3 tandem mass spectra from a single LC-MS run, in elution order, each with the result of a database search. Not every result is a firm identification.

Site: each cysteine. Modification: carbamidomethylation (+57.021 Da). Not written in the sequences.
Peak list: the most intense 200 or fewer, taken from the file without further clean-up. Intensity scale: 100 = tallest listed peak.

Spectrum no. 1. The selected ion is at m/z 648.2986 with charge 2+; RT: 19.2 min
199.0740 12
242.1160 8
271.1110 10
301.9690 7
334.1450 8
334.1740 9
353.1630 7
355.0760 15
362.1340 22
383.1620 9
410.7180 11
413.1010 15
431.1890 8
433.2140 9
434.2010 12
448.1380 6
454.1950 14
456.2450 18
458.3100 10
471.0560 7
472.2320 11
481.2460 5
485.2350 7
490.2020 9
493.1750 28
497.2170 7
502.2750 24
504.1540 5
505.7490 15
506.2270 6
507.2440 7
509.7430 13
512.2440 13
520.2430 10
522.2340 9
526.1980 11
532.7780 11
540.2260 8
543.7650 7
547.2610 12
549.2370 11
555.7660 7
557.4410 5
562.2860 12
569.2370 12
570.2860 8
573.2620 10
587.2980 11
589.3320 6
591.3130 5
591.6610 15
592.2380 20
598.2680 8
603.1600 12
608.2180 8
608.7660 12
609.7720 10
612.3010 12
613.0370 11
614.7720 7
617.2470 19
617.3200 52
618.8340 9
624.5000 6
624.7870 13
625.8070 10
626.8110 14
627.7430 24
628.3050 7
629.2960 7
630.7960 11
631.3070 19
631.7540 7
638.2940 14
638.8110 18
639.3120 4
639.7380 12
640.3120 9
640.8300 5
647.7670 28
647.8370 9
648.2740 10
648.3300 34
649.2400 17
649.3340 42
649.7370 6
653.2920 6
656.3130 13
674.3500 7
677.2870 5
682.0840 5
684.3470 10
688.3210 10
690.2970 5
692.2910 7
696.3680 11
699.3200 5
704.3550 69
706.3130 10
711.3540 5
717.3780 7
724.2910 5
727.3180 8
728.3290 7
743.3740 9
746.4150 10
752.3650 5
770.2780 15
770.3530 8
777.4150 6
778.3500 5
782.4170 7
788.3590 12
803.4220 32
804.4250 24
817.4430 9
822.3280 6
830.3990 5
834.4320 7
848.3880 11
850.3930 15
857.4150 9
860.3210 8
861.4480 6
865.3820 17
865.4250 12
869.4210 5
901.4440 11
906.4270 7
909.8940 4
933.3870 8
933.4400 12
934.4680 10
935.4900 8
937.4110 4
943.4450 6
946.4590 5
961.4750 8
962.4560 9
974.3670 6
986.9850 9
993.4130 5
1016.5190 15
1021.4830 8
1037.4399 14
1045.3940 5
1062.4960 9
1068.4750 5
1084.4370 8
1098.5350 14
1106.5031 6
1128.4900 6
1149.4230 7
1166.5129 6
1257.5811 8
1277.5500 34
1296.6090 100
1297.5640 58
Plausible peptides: {"(+26)-DGYMVSSGQPTK": "35%"}
Peak annotations:
199.0740 → b2
334.1450 → a3
362.1340 → b3
456.2450 → y4-NH3
493.1750 → b4
592.2380 → b5
617.3200 → y6
704.3550 → y7
803.4220 → y8
804.4250 → y8 iso1
933.3870 → b9-H2O
934.4680 → y9

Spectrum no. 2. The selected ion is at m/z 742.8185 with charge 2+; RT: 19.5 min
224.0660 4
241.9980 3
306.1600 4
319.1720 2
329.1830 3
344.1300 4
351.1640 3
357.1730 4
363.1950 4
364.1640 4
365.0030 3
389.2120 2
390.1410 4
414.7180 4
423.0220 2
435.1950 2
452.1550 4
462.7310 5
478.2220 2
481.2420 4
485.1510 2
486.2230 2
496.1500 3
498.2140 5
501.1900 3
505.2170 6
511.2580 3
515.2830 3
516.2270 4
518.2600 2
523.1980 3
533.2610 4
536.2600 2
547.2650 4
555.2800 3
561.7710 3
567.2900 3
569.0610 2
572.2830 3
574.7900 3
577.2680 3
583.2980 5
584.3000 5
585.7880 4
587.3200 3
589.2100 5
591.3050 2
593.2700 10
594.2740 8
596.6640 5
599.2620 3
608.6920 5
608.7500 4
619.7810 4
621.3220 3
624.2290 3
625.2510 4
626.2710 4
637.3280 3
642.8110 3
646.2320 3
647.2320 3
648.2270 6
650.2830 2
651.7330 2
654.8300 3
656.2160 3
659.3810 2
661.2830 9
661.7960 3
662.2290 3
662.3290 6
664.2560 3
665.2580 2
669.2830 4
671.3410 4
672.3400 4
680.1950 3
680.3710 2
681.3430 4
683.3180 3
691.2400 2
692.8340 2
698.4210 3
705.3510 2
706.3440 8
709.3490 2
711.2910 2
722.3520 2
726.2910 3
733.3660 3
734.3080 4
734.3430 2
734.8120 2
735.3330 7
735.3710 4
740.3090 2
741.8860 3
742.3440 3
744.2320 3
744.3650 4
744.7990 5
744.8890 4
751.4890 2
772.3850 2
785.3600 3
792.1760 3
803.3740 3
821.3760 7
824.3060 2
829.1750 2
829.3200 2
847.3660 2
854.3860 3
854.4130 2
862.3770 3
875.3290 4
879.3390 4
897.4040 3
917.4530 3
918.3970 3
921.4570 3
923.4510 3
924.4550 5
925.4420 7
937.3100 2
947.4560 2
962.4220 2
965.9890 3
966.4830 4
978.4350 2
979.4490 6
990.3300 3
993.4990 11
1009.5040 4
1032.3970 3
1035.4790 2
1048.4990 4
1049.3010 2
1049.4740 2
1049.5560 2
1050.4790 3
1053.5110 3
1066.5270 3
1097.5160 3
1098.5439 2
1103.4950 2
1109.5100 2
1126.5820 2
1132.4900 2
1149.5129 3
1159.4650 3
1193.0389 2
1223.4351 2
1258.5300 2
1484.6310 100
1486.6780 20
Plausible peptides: {"YN(deam)GN(deam)NVDLGTACGK": "45%", "YN(deam)GNN(deam)VDLGTACGK": "25%"}
Too few site-determining ions to place the modification firmly.
Peak annotations, taking the likeliest candidate:
364.1640 → y3
435.1950 → y4
593.2700 → y6
594.2740 → y6 iso1
646.2320 → b6-H2O
661.2830 → y13++
664.2560 → b6
665.2580 → b6 iso1
706.3440 → y7
734.3080 → precursor-NH3++
734.8120 → precursor-NH3++ iso1
803.3740 → y8-H2O
821.3760 → y8
875.3290 → b8-NH3
1132.4900 → y11-NH3
1149.5129 → y11
1484.6310 → precursor

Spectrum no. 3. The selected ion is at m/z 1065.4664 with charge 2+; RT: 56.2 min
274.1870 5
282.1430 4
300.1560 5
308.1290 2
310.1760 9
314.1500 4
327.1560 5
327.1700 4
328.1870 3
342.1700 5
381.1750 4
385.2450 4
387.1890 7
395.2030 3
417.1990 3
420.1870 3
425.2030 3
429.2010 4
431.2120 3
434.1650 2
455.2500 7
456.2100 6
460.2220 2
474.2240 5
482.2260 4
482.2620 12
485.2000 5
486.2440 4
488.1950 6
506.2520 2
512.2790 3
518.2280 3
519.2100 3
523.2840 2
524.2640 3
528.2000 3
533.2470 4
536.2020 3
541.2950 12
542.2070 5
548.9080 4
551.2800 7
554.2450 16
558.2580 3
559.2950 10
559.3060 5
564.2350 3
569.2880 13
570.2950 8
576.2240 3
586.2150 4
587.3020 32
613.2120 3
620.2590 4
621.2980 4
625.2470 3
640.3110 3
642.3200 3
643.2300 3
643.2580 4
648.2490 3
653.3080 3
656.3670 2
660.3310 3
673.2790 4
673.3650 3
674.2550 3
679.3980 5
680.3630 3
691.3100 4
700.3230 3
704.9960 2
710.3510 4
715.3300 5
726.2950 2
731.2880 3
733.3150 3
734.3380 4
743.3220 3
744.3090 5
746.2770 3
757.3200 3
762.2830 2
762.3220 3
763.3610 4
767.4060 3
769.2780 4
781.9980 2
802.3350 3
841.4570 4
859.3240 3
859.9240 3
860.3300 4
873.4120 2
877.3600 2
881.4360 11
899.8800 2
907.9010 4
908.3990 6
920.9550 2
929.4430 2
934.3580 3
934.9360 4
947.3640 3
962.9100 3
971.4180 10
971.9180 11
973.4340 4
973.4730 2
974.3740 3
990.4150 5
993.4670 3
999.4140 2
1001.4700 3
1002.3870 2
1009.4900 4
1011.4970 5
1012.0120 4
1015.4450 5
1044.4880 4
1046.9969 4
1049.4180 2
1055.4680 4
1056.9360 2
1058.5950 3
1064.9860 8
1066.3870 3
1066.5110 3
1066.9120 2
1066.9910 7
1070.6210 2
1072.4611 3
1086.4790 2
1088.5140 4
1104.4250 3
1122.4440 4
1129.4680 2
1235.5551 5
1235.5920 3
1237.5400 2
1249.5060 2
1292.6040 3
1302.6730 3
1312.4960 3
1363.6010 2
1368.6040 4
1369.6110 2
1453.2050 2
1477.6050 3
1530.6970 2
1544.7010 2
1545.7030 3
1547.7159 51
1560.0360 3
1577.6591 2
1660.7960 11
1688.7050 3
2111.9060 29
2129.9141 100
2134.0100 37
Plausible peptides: {"TSQN(deam)SELNNMQDLVEDYK with an M+1 precursor": "25%", "TSQN(deam)SELNN(deam)MQDLVEDYK": "15%", "TSQN(deam)SELN(deam)NMQDLVEDYK": "10%", "TSQ(deam)NSELNNMQDLVEDYK with an M+1 precursor": "5%"}
Peak annotations, taking the likeliest candidate:
310.1760 → y2
425.2030 → y3
519.2100 → b5
554.2450 → y4
648.2490 → b6
653.3080 → y5
743.3220 → b7-H2O
744.3090 → b7-NH3
881.4360 → y7
971.4180 → b9-H2O
1009.4900 → y8
1237.5400 → y10-NH3
1368.6040 → y11
1369.6110 → y11 iso1

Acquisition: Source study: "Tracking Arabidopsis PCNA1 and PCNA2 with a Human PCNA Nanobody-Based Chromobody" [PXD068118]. The specimen is from Arabidopsis thaliana. The study tests whether a human PCNA nanobody-based chromobody can track the two Arabidopsis PCNA isoforms, and whether AtPCNA1 and AtPCNA2 form a complex. Flower buds from plants expressing PCNA1-TagRFP and from wild-type Col-0 controls were cross-linked and immunoprecipitated with RFP-Trap beads, and the co-purified proteins were identified by mass spectrometry. Conditions of this sample: material: flower buds; treatment: pull-down with RFP-Trap; extract: formaldehyde cross-linked RFP-Trap immunoprecipitate. The enzyme used for digestion was trypsin. Acquired on timsTOF Pro 2.